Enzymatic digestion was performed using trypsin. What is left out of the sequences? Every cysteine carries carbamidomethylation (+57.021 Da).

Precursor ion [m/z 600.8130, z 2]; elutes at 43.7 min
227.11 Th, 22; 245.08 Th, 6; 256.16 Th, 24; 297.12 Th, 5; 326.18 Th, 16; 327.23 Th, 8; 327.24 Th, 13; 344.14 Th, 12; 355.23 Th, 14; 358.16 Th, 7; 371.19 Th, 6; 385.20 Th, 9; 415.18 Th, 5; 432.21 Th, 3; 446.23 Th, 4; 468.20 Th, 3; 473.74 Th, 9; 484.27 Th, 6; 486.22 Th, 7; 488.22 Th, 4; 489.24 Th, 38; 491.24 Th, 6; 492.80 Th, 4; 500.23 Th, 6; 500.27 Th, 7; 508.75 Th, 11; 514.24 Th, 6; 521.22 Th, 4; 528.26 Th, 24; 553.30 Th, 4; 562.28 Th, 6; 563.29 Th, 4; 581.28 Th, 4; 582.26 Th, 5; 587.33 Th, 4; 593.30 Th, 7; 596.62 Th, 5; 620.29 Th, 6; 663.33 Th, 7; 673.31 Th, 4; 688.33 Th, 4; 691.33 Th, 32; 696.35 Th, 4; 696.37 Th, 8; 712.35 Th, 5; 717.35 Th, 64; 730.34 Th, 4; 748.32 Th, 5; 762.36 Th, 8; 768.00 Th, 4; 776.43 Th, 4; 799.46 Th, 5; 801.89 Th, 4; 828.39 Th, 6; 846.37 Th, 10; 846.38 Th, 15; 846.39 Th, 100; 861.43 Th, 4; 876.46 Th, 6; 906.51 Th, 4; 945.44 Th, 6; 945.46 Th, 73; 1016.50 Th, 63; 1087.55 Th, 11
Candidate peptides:
* IAAVEDLYVAH (99%)
Modified residues: none | Calculated mass: 1199.6186 Da | Precursor mass error: -6.0 ppm | Neutral mass: 1199.611 Da | Specificity: one end was not made by the enzyme
Annotated peaks:
846.39 → y_7
945.46 → y_8
717.35 → y_6
1016.50 → y_9
489.24 → y_4
227.11 → y_2
326.18 → y_3
355.23 → b_4
327.24 → a_4
344.14 → int. VED
1087.55 → y_10
508.75 → y_9^2
358.16 → int. EDL
828.39 → y_7-H2O
484.27 → b_5
491.24 → int. DLYV
245.08 → int. ED
521.22 → int. EDLY
581.28 → b_6-H2O